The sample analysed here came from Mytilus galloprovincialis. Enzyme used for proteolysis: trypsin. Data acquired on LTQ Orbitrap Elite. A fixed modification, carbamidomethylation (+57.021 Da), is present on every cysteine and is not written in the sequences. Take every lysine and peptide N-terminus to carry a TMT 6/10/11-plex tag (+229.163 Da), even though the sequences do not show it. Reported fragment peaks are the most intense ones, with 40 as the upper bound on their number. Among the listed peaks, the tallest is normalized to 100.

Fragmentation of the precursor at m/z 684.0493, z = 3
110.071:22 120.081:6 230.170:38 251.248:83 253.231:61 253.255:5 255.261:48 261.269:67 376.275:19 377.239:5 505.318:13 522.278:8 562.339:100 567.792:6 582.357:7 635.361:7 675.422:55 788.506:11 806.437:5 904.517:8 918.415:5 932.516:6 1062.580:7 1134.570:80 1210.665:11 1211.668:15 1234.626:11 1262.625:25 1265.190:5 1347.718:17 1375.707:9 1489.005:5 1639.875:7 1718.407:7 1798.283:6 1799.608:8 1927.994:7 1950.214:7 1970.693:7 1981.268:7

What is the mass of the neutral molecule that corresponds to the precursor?
First m/z − 1.00728, then × 3: 2049.126 Da.

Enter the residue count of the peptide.
14 residues.

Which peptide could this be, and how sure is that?
RNVFGESDQLIGEK 99%

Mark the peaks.
- 376.275: y1
- 505.318: y2
- 562.339: y3
- 675.422: y4
- 788.506: y5
- 932.516: b6
- 1134.570: b8
- 567.792: b8^2
- 1262.625: b9
- 1375.707: b10
- 582.357: b3-NH3
- 904.517: a6
- 1347.718: a10
- 120.081: immonium F
- 230.170: tag ion

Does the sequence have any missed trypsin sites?
The number of missed sites is 1: after R1.

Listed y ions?
y1, y2, y3, y4 and y5.